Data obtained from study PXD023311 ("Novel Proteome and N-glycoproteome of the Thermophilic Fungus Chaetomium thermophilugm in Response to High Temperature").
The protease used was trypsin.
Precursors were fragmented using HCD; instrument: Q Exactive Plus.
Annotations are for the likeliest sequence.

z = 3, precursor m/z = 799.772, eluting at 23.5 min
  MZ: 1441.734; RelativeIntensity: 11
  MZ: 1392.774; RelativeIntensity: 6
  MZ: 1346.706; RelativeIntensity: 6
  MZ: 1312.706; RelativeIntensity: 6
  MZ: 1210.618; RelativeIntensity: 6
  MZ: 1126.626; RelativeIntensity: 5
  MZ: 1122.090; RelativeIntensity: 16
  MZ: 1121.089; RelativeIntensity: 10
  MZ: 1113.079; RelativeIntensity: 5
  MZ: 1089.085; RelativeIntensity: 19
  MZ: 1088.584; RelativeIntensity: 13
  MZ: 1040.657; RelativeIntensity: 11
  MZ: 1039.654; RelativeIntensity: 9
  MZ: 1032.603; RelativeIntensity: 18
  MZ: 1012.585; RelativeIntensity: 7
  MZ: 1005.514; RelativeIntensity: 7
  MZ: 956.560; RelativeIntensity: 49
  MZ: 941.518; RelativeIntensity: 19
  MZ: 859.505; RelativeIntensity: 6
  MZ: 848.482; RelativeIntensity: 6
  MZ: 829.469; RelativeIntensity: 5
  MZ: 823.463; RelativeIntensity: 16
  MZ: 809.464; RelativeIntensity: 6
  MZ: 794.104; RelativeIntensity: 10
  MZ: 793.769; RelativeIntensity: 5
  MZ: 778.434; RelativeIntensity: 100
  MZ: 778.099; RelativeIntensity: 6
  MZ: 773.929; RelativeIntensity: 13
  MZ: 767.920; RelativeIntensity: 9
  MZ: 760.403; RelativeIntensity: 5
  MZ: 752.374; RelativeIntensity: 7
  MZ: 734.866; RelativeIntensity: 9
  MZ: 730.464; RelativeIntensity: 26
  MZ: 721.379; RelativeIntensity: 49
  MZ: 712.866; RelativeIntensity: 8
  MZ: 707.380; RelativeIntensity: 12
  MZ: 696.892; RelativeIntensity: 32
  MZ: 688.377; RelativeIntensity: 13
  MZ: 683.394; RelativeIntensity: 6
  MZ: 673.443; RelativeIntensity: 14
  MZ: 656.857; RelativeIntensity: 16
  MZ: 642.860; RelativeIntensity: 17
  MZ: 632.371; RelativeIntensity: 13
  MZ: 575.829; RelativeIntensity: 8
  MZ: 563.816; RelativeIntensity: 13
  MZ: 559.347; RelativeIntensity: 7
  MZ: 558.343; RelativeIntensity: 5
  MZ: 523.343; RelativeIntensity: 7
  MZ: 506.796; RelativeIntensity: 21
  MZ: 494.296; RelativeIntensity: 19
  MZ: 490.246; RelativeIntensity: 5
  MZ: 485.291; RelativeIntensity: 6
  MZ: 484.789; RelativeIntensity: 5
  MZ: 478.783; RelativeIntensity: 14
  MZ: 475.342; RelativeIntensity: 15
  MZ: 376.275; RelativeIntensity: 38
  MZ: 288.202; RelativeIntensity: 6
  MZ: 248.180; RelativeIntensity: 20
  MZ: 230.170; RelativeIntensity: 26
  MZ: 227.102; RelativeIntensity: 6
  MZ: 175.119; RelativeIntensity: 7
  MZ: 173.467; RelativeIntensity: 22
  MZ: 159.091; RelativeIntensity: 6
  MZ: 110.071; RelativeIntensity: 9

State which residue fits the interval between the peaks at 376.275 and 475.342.
A difference of 99.067 is observed; it matches valine (V), residue mass 99.068.

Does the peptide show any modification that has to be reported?
Yes. To report: a TMT 6/10/11-plex tag on the N-terminus, a TMT 6/10/11-plex tag on K1 and a TMT 6/10/11-plex tag on K14.

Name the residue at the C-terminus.
Lysine [K].

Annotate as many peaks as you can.
376.275  y1
475.342  y2
673.443  y4
730.464  y5
859.505  y6
956.560  y7
478.783  y7^2
1012.585  b4
506.796  b4^2
1126.626  b5
563.816  b5^2
1312.706  b6
656.857  b6^2
721.379  b7^2
712.866  b7-NH3^2
793.769  parent-H2O^3
794.104  parent-NH3^3
159.091  imm(W)
230.170  tag ion

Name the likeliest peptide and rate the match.
* [+229.1629]-K[+229.1629]FYDNWEPEGPTVK[+229.1629], firm

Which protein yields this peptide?
4-aminobutyrate aminotransferase (CTHT_0025770, G0S677, Chaetomium thermophilum), residues 42 to 55.